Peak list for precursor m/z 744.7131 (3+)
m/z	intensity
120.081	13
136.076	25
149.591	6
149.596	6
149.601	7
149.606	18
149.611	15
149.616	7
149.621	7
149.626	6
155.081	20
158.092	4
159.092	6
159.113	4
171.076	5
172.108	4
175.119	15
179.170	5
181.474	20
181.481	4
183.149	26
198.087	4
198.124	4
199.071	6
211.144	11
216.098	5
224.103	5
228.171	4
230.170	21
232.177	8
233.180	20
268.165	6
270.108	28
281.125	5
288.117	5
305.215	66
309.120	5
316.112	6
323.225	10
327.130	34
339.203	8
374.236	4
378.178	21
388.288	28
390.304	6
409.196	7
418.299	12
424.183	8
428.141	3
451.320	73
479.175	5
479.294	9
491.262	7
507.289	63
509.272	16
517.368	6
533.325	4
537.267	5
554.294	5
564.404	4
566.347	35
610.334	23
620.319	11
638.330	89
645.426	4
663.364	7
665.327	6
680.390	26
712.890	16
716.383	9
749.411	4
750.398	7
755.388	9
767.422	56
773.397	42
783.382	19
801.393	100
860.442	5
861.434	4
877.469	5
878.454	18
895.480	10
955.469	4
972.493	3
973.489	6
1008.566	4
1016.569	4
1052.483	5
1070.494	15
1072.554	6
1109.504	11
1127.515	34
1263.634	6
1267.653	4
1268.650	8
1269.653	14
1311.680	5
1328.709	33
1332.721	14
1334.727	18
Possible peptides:
1) [TMTpro]-WM[Oxidation]YPGDGPLQSNDK[TMTpro] - 65%
2) [TMTpro]-W[Oxidation]MYPGDGPLQSNDK[TMTpro] - 30%
Taxon: Mus musculus | Neutral mass: 2231.117 Da
Identified fragments for the leading candidate:
ion	m/z
b3	801.393
b2	638.330
y1	451.320
intact tag	305.215
y4	767.422
a3	773.397
y2	566.347
internal-PGDG	327.130
b7	1127.515
internal-PGD	270.108
y3	680.390
internal-PL-CO	183.149
immonium Y	136.076
a2	610.334
internal-PG	155.081
b3-H2O	783.382
y5-NH3	878.454
b6	1070.494
b2-H2O	620.319
b7-H2O	1109.504
internal-PL	211.144
y5	895.480
internal-PGDGP	424.183
internal-PLQ	339.203
y4-NH3	750.398
y3-NH3	663.364
internal-GPL	268.165
immonium W	159.092
y5-H2O	877.469
internal-PGDGPL	537.267
internal-QS	216.098
b6-H2O	1052.483
b5	955.469
y4-H2O	749.411
y6	1008.566
internal-QS-H2O	198.087
Further peaks fit a co-eluting peptide: [TMTpro]-LVQENQWLR (2+), giving y1 175.119, b2 517.368, b3 645.426, y5 716.383, y7 973.489, b6 1016.569, y8 1072.554

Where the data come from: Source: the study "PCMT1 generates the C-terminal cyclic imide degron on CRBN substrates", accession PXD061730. The study covers Homo sapiens and Mus musculus. Sample details: run type: fraction series; material: hippocampus; tmt channels: wild type and Crbn knockout mice (4 each); fraction: 14. Protein digestion was performed with trypsin. The spectra come from Orbitrap Eclipse, and fragmentation was by HCD.